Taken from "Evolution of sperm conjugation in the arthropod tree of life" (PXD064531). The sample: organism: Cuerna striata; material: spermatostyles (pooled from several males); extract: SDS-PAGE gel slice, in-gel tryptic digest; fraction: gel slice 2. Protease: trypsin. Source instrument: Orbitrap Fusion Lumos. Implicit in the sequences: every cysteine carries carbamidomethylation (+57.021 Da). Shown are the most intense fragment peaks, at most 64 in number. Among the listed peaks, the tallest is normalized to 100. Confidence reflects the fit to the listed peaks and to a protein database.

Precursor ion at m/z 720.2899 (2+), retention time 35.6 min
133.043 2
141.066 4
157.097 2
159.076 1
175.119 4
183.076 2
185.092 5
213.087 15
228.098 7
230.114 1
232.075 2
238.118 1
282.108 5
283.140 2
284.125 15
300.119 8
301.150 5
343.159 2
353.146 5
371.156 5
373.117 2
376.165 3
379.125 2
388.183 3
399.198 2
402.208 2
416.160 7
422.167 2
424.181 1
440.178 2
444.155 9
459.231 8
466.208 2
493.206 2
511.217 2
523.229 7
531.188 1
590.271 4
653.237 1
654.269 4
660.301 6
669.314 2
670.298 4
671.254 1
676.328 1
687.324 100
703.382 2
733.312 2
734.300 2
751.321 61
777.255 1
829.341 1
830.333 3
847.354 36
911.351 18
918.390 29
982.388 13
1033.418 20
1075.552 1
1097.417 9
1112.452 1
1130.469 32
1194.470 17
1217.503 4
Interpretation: GTSPDACPMGGSM[Oxidation]R
Assignment confidence: 99%
Lower-ranked matches: none found
Modified residues: oxidation on M13 | Molecular formula: C54H90N18O22S3 | Precursor mass error: +0.9 ppm | Cleavages seen: 10 of 13 | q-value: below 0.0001 | Order taken from the database: G1-T2, G11-M13
Assignments: 175.12 y(1)+, 466.21 y(4)+, 523.23 y(5)+, 654.27 y(6)+, 751.32 y(7)+, 376.17 y(7)++, 911.35 y(8)+, 982.39 y(9)+, 1097.42 y(10)+, 1194.47 y(11)+, 159.08 b(2)+, 343.16 b(4)+, 402.21 y(4)-CH4SO+, 459.23 y(5)-CH4SO+, 590.27 y(6)-CH4SO+, 687.32 y(7)-CH4SO+, 733.31 y(7)-H2O+, 734.30 y(7)-NH3+, 847.35 y(8)-CH4SO+, 918.39 y(9)-CH4SO+, 1033.42 y(10)-CH4SO+, 1130.47 y(11)-CH4SO+, 1217.50 y(12)-CH4SO+, 141.07 b(2)-H2O+, 228.10 b(3)-H2O+, 440.18 b(5)-H2O+, 511.22 b(6)-H2O+, 282.11 int. SPD-H2O, 284.13 int. PDA, 300.12 int. SPD, 371.16 int. SPDA, 444.16 int. PDAC, 133.04 imm. C(cam)